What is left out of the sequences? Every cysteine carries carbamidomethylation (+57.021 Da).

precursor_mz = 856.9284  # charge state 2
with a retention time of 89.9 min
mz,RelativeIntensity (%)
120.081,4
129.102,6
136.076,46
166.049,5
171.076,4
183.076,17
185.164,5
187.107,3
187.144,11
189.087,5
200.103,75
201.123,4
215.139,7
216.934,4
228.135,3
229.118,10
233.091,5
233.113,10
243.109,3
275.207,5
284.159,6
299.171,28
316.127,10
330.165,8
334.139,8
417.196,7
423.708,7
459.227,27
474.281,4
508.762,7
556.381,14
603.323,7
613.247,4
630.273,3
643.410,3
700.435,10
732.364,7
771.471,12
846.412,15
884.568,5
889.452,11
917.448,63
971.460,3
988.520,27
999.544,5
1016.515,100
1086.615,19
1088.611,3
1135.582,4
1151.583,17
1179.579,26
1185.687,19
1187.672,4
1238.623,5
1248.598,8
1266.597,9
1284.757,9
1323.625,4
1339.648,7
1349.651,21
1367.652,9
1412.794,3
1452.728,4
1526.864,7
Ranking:
1. RGFIEENAVYSTLDV (confidence 99%)
Modifications: none
Elemental formula: C76H117N19O26
Precursor error: +0.3 ppm
Intensity explained: 58%
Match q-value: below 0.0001
Residues the ladder does not order: R1-I4, S11-T12, D14-V15
Peak annotations: 120.081 is imm. F, 136.076 is imm. Y, 171.076 is internal ST-H2O, 187.144 is internal TL-CO, 189.087 is internal ST, 201.123 is internal LD-CO, 215.139 is internal TL, 229.118 is internal LD, 233.113 is y2+, 330.165 is internal TLD, 417.196 is internal STLD, 423.708 is b7++, 459.227 is b8++, 474.281 is b4+, 508.762 is b9++, 603.323 is b5+, 732.364 is b6+, 846.412 is b7+, 889.452 is a8+, 917.448 is b8+, 988.520 is a9+, 1016.515 is b9+, 1151.583 is a10+, 1179.579 is b10+, 1248.598 is b11-H2O+, 1349.651 is b12-H2O+, 1367.652 is b12+
Probable co-eluting peptide: AQVIGETDNLNQVVSDIAGSPAIKK (3+, m/z 856.46): 200.103 is b2+, 275.207 is y2+, 299.171 is b3+, 556.381 is y5+, 643.410 is y6+, 700.435 is y7+, 771.471 is y8+, 1086.615 is y11+, 1185.687 is y12+, 1284.757 is y13+

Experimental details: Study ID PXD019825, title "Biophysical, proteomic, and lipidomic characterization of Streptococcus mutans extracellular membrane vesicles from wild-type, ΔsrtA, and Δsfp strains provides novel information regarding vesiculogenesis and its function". In terms of species, the sample is from Streptococcus mutans serotype C. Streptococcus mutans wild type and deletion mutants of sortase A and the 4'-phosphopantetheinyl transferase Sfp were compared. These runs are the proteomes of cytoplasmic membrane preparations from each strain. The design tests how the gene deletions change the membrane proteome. Cleaved with trypsin. These spectra were measured on Q Exactive HF.